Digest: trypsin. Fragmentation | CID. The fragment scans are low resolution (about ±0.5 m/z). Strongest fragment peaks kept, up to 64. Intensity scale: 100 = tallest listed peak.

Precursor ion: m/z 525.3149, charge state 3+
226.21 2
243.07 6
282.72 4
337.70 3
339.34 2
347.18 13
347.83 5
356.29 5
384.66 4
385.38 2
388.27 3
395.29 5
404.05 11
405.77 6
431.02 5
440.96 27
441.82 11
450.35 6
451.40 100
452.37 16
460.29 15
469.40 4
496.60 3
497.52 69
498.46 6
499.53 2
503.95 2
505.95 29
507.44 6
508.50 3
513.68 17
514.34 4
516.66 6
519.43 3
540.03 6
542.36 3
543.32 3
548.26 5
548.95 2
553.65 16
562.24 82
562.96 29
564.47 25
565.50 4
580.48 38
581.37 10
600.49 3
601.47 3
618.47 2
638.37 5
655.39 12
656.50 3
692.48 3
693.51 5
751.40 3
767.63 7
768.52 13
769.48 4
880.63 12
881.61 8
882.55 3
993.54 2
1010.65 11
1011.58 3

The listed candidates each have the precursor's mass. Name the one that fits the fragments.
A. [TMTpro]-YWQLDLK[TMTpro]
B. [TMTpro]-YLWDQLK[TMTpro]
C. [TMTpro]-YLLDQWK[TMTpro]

B, i.e. [TMTpro]-YLWDQLK[TMTpro].

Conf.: confident
Annotated peaks: y1 (451.40) | y2 (564.47) | y3 (692.48) | y3 2+ (347.18) | y5 2+ (497.52) | b3 (767.63) | b5 (1010.65) | b5 2+ (505.95) | b6 2+ (562.24) | y1 isotope (452.37) | y2 isotope (565.50) | b5 isotope (1011.58)